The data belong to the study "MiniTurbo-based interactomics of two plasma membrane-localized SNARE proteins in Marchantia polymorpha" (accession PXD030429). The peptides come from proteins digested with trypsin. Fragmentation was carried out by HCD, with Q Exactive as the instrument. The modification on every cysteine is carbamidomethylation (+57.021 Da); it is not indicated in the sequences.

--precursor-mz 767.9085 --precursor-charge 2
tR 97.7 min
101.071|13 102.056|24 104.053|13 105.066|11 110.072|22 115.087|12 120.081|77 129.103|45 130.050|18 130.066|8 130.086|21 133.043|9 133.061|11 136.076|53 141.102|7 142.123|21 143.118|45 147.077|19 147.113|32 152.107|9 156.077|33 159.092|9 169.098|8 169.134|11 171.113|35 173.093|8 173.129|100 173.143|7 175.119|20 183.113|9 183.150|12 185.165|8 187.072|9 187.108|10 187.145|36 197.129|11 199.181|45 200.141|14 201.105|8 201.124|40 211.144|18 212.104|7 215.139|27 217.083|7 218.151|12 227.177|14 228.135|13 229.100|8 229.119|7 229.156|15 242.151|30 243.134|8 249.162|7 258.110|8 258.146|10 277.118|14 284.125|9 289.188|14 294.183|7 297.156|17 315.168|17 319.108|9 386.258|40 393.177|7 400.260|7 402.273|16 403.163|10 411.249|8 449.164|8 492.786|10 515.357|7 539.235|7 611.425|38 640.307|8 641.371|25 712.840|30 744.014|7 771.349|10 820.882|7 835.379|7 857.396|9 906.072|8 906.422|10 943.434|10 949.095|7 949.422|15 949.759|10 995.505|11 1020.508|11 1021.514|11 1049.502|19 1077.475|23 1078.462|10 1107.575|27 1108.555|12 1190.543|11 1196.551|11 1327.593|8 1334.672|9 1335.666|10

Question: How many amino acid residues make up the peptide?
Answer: Peptide length = 15 residues.

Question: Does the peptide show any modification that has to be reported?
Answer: Negative.

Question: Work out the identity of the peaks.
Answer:
a2	173.129
imm F	120.081
y1-H2O	129.103
b2	201.124
y1	147.113
y10	1107.575
imm E	102.056
y1-NH3	130.086
b4-H2O	297.156
b4	315.168
y4	402.273
y2-H2O	200.141
y3	289.188
int(IGG)	228.135
y2	218.151
b3	258.146
b2-H2O	183.113
y5	515.357

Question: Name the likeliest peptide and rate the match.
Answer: SIGGLSENDFILAAK (near certain, 99%)

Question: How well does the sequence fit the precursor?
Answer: Error in ppm: -0.9 (calculated m/z 767.9092).

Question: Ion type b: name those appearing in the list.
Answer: b2, b3 and b4.